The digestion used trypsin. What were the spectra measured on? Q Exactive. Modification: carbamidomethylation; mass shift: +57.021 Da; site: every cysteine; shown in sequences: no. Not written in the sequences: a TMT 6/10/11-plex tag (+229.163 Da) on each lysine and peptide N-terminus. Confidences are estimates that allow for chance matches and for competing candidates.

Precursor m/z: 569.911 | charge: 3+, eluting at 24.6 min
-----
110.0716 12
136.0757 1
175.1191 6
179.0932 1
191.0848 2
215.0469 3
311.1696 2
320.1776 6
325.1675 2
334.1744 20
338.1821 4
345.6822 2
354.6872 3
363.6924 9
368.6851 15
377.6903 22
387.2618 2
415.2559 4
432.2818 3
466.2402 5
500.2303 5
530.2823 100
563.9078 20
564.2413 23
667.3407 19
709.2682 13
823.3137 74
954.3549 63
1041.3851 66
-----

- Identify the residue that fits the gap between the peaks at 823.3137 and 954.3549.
  Subtraction gives 131.0412, which matches the residue mass of methionine (M) (131.0405).

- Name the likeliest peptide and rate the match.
  NADHSMNY[Phospho]QYR, probable

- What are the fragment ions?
  b3+ at 530.28 | y5+ at 823.31 | y7+ at 1041.39 | y6+ at 954.35 | precursor-NH3+++ at 564.24 | b5++ at 377.69 | precursor-H2O+++ at 563.91 | b4++ at 334.17 | b4+ at 667.34 | b5-H2O++ at 368.69 | y4+ at 709.27 | imm. H at 110.07 | y1+ at 175.12 | b7++ at 500.23 | y3+ at 466.24 | b2+ at 415.26 | y2+ at 338.18 | a2+ at 387.26 | b4-H2O++ at 325.17 | imm. Y at 136.08

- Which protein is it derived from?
  Interleukin enhancer-binding factor 3 (ILF3, Q12906), residues 884 to 894.

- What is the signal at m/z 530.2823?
  m/z 530.2823 represents b3+, namely the first 3 residues (NAD), charge 1+.